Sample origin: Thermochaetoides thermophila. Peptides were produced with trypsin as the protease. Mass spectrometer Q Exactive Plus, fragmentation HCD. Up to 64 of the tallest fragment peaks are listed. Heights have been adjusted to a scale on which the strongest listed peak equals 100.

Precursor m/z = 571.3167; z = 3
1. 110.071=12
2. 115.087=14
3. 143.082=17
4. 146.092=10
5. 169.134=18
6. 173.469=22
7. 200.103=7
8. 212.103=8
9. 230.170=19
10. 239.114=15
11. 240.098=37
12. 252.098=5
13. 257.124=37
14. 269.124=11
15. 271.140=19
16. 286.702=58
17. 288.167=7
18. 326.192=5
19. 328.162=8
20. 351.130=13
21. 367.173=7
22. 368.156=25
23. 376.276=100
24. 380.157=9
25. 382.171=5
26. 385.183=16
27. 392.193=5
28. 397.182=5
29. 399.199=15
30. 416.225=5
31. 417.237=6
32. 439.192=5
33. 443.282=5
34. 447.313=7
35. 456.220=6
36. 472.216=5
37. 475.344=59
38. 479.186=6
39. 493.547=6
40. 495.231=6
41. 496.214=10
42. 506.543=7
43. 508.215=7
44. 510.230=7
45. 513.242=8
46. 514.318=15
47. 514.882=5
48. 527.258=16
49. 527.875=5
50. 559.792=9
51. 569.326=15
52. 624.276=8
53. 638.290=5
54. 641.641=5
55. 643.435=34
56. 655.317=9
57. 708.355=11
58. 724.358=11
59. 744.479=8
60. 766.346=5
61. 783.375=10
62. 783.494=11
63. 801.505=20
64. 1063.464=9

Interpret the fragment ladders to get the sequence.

For the precursor at m/z 571.3167 in charge state 3+, the neutral mass is 1710.928 Da.

y series read C-terminus first; origin at water plus a proton (19.018):
y1 376.276: +357.258 = K(+229.16)
y2 475.344: +99.068 = V
y4 643.435: +168.091 = possibly A + P (order not shown)
y5 744.479: +101.044 = T
y6 801.505: +57.026 = G
Remaining mass between the last y ion and MH+: 910.43 = unidentified residues

Start at 1.007 (a proton) and follow the b series from the N-terminus:
b2 143.082: +142.075 = perhaps A + A
b3 271.140: +128.058 = Q
b4 399.199: +128.059 = Q
b5 527.258: +128.059 = Q
b6 655.317: +128.059 = Q
b7 783.375: +128.058 = Q

Joining the ladders at b 783.375 and y 801.505: 128.06 = Q

These singly charged ions give only part of the sequence: [gap 142.075]QQQQQQGT[gap 168.091]VK(tmt).

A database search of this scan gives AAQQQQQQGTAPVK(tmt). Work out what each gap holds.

142.075 Da is AA, whose residues add up to 142.074.
168.091 Da is AP, whose residues add up to 168.090.
The whole peptide comes to 1710.922 Da, against 1710.928 measured.

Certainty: 99%
Identified fragments:
376.276: y1
475.344: y2
286.702: y3++
643.435: y4
744.479: y5
801.505: y6
143.082: b2
271.140: b3
399.199: b4
527.258: b5
655.317: b6
783.375: b7
783.494: y6-H2O
382.171: b4-NH3
510.230: b5-NH3
638.290: b6-NH3
766.346: b7-NH3
115.087: a2
200.103: int(AQ)
257.124: int(QQ)
328.162: int(AQQ)
385.183: int(QQQ)
456.220: int(AQQQ)
513.242: int(QQQQ)
230.170: cleaved tag